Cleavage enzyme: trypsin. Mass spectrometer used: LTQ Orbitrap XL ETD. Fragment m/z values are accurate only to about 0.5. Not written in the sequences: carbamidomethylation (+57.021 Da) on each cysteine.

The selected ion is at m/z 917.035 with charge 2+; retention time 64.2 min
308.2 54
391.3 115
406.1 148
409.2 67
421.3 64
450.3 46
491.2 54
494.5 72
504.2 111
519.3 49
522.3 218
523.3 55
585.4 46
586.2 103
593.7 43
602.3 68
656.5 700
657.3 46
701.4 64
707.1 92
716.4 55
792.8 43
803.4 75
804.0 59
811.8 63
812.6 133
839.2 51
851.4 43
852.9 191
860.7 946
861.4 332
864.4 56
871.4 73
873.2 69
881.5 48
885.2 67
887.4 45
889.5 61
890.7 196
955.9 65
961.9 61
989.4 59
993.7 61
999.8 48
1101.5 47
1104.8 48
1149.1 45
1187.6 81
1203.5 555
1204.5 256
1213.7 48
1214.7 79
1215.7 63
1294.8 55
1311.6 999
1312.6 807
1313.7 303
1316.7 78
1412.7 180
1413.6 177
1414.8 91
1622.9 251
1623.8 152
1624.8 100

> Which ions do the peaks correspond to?
861.4 = y9, 1214.7 = y12 +PQQ, 1311.6 = y13 +P, 656.5 = y13²⁺, 1412.7 = y14 +T, 707.1 = y14²⁺, 1622.9 = y16 +PI, 811.8 = y16²⁺, 860.7 = y17²⁺ +P, 308.2 = b3 +LPP, 421.3 = b4 +I, 522.3 = b5 +T, 1213.7 = b12, 1294.8 = y13-NH3, 851.4 = y17-H2O²⁺, 504.2 = b5-H2O, 523.3 = b5 iso1, 1215.7 = y12 iso1, 1312.6 = y13 iso1, 1413.6 = y14 iso1, 1623.8 = y16 iso1

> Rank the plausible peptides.
LPPITPPQQGALFALAAK
Confidence: 0.99

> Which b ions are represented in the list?
b3, b4, b5 and b12.

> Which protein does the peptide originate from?
Uncharacterized protein (TCDM_02414, V5BWG3), residues 34 to 51.